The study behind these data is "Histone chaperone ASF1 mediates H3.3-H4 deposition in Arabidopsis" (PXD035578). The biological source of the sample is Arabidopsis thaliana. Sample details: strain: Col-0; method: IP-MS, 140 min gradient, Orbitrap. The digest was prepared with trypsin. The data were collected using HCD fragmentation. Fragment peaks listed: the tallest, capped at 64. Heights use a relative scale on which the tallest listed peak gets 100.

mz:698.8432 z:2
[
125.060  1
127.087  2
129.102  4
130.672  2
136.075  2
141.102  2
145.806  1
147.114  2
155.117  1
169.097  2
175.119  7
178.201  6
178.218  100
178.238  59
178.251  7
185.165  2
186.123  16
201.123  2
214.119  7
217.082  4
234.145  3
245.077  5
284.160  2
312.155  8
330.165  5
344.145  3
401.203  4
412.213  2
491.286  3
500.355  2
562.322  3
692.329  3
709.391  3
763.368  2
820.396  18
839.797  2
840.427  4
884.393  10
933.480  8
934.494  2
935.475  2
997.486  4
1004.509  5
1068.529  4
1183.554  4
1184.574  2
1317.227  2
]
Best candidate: NVDEVMFASAVSK
How sure: probable, 90%
Modifications: none; Monoisotopic mass: 1395.6704 Da; Intensity explained: 16%; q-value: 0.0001; Observed mass: 1395.672 Da
Fragment matches:
129.102  y1-H2O
147.114  y1
186.123  a2
214.119  b2
234.145  y2
412.213  y8-NH3++
491.286  y5
562.322  y6
709.391  y7
840.427  y8
1068.529  y10
1183.554  y11